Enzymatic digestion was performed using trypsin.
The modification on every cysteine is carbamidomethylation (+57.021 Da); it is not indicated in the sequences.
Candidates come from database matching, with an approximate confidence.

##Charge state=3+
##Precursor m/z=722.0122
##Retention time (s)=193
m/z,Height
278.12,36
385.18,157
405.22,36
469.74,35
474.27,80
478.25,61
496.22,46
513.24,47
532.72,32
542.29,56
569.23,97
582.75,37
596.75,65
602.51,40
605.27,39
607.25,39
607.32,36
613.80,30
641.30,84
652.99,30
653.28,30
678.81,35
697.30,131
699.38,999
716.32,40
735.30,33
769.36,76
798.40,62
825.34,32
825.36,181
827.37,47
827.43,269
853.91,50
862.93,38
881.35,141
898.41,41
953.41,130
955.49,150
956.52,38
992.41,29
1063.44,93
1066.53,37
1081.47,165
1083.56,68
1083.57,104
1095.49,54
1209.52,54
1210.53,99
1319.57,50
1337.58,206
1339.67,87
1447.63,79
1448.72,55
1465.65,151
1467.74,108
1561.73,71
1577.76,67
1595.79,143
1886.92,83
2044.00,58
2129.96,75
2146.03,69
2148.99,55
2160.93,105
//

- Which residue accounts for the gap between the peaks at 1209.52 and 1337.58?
  Peak-to-peak difference 128.06; matches glutamine (Q), residue mass 128.06.

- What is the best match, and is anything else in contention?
  NYYQQQQQQQQPQNNVK
ID confidence: 99%

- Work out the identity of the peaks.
  278.12 is b2 | 385.18 is QQQ internal | 469.74 is y8-NH3++ | 474.27 is y4 | 478.25 is y8++ | 513.24 is QQQQ internal | 542.29 is y9++ | 569.23 is b4 | 697.30 is b5 | 699.38 is y6 | 798.40 is y13++ | 825.36 is b6 | 827.43 is y7 | 853.91 is y14-NH3++ | 953.41 is b7 | 955.49 is y8 | 1063.44 is b8-H2O | 1066.53 is y9-NH3 | 1081.47 is b8 | 1083.56 is y9 | 1209.52 is b9 | 1319.57 is b10-H2O | 1337.58 is b10 | 1339.67 is y11 | 1447.63 is b11-H2O | 1465.65 is b11 | 1467.74 is y12 | 1595.79 is y13 | 1886.92 is y15

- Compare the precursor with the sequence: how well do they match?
  With a calculated m/z of 722.0104, the error comes to +2.5 ppm.

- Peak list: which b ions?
  b2, b4, b5, b6, b7, b8, b9, b10 and b11.